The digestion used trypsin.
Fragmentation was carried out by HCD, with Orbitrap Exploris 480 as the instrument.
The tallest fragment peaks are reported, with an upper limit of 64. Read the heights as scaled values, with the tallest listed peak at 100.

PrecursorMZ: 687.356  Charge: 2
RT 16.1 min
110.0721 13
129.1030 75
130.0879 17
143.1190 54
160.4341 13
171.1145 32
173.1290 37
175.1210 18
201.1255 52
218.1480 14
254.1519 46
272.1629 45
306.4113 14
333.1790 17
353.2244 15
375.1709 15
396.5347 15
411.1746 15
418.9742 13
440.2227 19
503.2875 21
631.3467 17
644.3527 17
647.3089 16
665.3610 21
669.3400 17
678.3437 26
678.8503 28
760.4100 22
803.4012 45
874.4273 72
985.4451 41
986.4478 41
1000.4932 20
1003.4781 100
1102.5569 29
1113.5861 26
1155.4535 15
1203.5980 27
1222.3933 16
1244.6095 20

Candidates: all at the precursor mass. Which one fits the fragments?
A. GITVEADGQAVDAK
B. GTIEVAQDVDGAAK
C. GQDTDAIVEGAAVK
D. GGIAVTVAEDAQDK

A, peptide GITVEADGQAVDAK. b and y ions matched: 10 for A, 5 for B, 1 for C and 0 for D.

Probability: 99%
Interpreted peaks: 129.1030 (y1-H2O+), 130.0879 (y1-NH3+), 143.1190 (a2+), 171.1145 (b2+), 201.1255 (y2-NH3+), 254.1519 (b3-H2O+), 272.1629 (b3+), 333.1790 (y3+), 353.2244 (b4-H2O+), 503.2875 (y5+), 631.3467 (y6+), 678.3437 (precursor-H2O++), 678.8503 (precursor-H2O++ M+1), 803.4012 (y8+), 874.4273 (y9+), 986.4478 (y10-NH3+), 1003.4781 (y10+), 1102.5569 (y11+), 1203.5980 (y12+)